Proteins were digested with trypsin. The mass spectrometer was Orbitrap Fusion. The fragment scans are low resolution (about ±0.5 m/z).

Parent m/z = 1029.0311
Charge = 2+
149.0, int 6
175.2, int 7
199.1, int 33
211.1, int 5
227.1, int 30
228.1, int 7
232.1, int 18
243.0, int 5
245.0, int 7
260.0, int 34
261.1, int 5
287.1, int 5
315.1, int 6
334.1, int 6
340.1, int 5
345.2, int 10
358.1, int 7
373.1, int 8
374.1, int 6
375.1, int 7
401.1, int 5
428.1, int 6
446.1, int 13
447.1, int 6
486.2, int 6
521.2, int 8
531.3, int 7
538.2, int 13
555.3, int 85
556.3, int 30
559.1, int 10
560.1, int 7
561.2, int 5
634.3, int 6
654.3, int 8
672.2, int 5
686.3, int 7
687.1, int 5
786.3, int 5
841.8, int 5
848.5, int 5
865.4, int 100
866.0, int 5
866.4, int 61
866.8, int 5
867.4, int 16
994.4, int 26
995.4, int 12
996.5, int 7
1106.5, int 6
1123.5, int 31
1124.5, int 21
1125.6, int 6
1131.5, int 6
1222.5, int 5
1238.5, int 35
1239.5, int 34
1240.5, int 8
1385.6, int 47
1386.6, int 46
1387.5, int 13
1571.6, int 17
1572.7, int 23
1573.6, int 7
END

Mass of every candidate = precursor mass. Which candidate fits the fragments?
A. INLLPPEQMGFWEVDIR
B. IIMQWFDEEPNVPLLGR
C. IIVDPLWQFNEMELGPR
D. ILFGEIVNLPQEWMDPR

B
b and y ions with a match: 3 for A, 16 for B, 4 for C and 4 for D.

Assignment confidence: 99%
Assigned peaks: 175.2 y1, 199.1 a2, 227.1 b2, 232.1 y2, 340.1 b3-H2O, 345.2 y3, 358.1 b3, 486.2 b4, 538.2 y5-NH3, 555.3 y5, 556.3 y5 M+1, 654.3 y6, 672.2 b5, 786.3 y13^2+, 848.5 y8-NH3, 865.4 y8, 994.4 y9, 995.4 y9 M+1, 1106.5 y10-NH3, 1123.5 y10, 1124.5 y10 M+1, 1238.5 y11, 1239.5 y11 M+1, 1385.6 y12, 1386.6 y12 M+1, 1571.6 y13